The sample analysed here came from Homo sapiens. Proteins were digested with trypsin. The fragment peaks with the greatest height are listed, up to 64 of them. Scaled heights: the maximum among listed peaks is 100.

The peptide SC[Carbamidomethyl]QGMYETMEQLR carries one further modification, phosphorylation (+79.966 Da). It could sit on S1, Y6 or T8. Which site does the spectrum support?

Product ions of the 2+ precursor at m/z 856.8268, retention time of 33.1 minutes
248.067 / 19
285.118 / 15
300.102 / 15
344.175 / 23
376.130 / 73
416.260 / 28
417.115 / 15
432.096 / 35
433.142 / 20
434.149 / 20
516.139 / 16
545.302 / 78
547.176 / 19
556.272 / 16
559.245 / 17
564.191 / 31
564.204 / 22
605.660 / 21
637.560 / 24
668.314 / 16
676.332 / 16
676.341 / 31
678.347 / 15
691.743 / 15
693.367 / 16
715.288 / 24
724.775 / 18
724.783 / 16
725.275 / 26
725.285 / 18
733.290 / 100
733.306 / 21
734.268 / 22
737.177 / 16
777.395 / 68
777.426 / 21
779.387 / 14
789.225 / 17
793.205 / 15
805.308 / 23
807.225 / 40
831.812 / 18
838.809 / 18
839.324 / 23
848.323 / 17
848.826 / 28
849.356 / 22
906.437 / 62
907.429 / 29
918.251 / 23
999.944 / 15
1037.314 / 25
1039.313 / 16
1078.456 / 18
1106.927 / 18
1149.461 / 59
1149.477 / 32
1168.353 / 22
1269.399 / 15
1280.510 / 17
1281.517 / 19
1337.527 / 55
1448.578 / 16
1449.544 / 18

Evidence: y6 at 777.395, b6 at 807.225 and y7 at 906.437. Fits Y6. Does not fit T8. The ion evidence from b3 at 376.130, y11^2 at 733.290 and y8 at 1149.461 matches a modified Y6 and not a modification on S1. So it is Y6: SC[Carbamidomethyl]QGMY[Phospho]ETMEQLR.

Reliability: 0.99
Annotation: {"y11^2": 733.29, "y4": 545.30, "b3": 376.13, "y6": 777.40, "y7": 906.44, "y8": 1149.46, "y10": 1337.53, "b6": 807.23, "internal-GMY[Phospho]": 432.10, "y5": 676.34, "b5": 564.19, "y3": 416.26, "p-NH3^2+i": 848.83, "b8": 1037.31, "b7-H2O": 918.25, "b9": 1168.35, "b4": 433.14, "y9+i": 1281.52, "b2": 248.07, "y11-NH3^2+i": 725.29, "b6-H2O": 789.23, "p-NH3^2": 848.32, "y9": 1280.51, "y11-NH3^2": 724.78, "y11-NH3": 1448.58}